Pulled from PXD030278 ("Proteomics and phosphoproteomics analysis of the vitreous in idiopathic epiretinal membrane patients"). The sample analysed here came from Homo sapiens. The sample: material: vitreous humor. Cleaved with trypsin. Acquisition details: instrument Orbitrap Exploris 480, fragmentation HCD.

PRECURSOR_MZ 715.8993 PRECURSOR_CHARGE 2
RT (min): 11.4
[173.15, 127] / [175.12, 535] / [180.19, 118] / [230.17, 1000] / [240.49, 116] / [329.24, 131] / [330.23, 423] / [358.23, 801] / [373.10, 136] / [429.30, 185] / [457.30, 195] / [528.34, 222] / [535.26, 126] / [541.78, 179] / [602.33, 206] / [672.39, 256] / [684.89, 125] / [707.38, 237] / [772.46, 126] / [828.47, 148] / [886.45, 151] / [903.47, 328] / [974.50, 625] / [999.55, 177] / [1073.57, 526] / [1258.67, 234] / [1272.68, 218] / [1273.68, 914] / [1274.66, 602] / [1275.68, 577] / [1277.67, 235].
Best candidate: [TMT6plex]-QVAGSVGGNTGVR
Confidence in the match: 99%
Calculated monoisotopic mass: 1429.7840 Da
Matched intensity: 58%
Bond coverage: 7 of 12
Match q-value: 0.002
From protein: Transmembrane protein 132A (TMEM132A, Q24JP5)
Residues: 796-808
Protein's organism: Homo sapiens
Order not shown by the fragments: G4-S5, V6-G7, G8-N9, T10-V12
Identified fragments:
[173.15, 127] = n/a / [175.12, 535] = y(1) / [180.19, 118] = n/a / [230.17, 1000] = tag ion / [240.49, 116] = n/a / [329.24, 131] = n/a / [330.23, 423] = a(1) / [358.23, 801] = b(1) / [373.10, 136] = n/a / [429.30, 185] = a(2) / [457.30, 195] = b(2) / [528.34, 222] = b(3) / [535.26, 126] = n/a / [541.78, 179] = n/a / [602.33, 206] = n/a / [672.39, 256] = b(5) / [684.89, 125] = n/a / [707.38, 237] = p-17^2+ / [772.46, 126] = n/a / [828.47, 148] = b(7) / [886.45, 151] = y(10)-17 / [903.47, 328] = y(10) / [974.50, 625] = y(11) / [999.55, 177] = b(9) / [1073.57, 526] = y(12) / [1258.67, 234] = n/a / [1272.68, 218] = n/a / [1273.68, 914] = n/a / [1274.66, 602] = n/a / [1275.68, 577] = n/a / [1277.67, 235] = n/a.